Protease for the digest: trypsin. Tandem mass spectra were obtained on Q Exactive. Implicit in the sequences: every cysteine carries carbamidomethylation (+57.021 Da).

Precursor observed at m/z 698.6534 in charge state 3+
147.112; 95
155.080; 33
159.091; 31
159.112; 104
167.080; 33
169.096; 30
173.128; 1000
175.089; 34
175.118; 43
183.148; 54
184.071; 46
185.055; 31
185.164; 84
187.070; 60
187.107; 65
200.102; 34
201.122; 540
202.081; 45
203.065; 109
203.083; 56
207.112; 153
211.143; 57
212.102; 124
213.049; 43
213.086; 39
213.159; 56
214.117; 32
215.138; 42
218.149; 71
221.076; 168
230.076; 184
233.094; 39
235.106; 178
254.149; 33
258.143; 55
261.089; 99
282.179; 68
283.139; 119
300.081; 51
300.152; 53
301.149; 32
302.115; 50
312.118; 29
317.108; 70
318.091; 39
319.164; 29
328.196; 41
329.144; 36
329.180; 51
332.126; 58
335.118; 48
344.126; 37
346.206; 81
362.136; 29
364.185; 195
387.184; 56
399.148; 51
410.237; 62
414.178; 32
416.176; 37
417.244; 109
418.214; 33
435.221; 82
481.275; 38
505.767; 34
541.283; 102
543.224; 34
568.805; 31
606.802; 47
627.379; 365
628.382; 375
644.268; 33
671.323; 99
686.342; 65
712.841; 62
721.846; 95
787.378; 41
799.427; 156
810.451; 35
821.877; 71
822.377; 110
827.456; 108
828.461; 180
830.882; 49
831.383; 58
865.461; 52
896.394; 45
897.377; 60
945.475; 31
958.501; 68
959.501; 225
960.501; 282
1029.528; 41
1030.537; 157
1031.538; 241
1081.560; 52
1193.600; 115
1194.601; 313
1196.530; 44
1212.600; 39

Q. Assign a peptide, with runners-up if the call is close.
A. KKQEGDLPNAMETMSVNDS [secure, 99%]

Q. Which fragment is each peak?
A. y2-H2O (203.07); y2 (221.08); y3-H2O (317.11); y3-NH3 (318.09); y3 (335.12); y4-H2O (416.18); b9++ (505.77); b10++ (541.28); b11++ (606.80); b12++ (671.32); b6 (686.34); b13-H2O++ (712.84); b13++ (721.85); b7 (799.43); b15-H2O++ (821.88); b15-NH3++ (822.38); b15++ (830.88); b15++ isotope (831.38); b10 (1081.56); b11 (1212.60)

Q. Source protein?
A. Serine--tRNA ligase, cytoplasmic (SARS1, A0A671UBC4), residues 535 to 553.

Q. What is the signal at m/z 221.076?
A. The annotation at m/z 221.076 is y2, which stands for the last 2 residues (DS), charge 1+.